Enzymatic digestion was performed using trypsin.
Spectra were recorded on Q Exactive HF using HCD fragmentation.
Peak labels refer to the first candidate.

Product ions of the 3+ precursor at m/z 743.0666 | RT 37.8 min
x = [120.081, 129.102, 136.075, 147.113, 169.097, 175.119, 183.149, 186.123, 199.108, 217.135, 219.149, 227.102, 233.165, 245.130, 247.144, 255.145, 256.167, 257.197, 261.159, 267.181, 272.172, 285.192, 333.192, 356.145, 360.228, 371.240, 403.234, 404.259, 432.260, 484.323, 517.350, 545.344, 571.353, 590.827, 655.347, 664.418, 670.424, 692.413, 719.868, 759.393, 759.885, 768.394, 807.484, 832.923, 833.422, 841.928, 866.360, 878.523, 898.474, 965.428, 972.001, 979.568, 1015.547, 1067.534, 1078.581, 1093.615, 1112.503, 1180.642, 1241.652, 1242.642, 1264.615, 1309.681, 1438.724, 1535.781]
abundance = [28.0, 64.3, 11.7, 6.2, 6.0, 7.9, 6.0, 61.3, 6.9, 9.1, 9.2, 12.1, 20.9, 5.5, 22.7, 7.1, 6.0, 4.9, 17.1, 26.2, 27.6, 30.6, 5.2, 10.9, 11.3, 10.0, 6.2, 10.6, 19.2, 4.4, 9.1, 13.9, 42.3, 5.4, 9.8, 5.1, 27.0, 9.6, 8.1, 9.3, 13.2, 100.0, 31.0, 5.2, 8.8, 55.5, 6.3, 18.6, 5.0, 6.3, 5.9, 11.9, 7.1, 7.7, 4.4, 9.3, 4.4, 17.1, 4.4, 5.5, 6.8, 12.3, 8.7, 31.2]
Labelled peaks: y1 (175.119) | y2 (272.172) | y3 (371.240) | y4 (484.323) | y5 (571.353) | y6 (670.424) | y7 (807.484) | y8 (878.523) | y9 (979.568) | y10 (1093.615) | y11 (1180.642) | y11^2 (590.827) | y12 (1309.681) | y12^2 (655.347) | y13 (1438.724) | y13^2 (719.868) | y14 (1535.781) | y14^2 (768.394) | y15^2 (841.928) | y16^2 (898.474) | y17^2 (972.001) | b2 (186.123) | b3 (285.192) | b4 (432.260) | b5 (545.344) | b6 (692.413) | y2-NH3 (255.145) | y14-H2O^2 (759.393) | y14-NH3^2 (759.885) | y15-H2O^2 (832.923) | y15-NH3^2 (833.422) | b2-NH3 (169.097) | b3-H2O (267.181) | a3 (257.197) | a5 (517.350) | a6 (664.418) | internal PE-CO (199.108) | internal FP-CO (217.135) | internal VF-CO (219.149) | internal PE (227.102) | internal FI-CO (233.165) | internal FP (245.130) | internal VF (247.144) | internal FI (261.159) | internal PEE (356.145) | internal VFI (360.228) | F immonium (120.081)
Proposed sequence: GKVFIFPEESNTAHVSLVPR
Certainty: 99%
PTMs: none
Molecular formula: C102H159N27O29
Monoisotopic mass: 2226.1797 Da
Share of listed intensity explained: 83%
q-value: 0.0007
Residues whose order the peaks leave open: G1-K2